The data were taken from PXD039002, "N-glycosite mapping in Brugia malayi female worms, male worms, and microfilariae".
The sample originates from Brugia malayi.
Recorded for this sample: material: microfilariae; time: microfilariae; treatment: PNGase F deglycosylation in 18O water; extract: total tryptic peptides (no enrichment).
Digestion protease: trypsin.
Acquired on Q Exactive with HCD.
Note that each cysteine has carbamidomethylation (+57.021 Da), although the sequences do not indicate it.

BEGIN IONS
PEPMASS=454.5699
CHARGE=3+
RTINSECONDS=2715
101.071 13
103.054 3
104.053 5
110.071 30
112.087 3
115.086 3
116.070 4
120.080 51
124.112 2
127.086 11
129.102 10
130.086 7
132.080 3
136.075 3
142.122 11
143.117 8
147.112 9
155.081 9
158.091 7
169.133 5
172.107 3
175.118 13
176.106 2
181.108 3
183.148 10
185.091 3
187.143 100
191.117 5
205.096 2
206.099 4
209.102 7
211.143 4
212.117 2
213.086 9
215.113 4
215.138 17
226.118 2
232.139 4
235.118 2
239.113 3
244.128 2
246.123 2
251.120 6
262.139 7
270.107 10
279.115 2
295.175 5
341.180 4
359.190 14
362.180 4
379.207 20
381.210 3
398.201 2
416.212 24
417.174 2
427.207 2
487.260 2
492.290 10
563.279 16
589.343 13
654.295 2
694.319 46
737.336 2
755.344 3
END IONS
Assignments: y1 +R (175.118); y2 +G (232.139); y3 +F (379.207); y4 +I (492.290); y5 +P (589.343); y5 2+ (295.175); b4 (427.207); y1-NH3 (158.091); y2-NH3 (215.113); y3-NH3 (362.180); b7-H2O (654.295); b8-H2O (755.344); a2 (191.117); imm H (110.071); imm R-NH3 (112.087); imm F (120.080)
Sequence: FAAHTGSTPIFGR - 99%
Explained intensity: 29%
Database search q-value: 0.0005
Order not shown by the fragments: F1-H4, T5-T8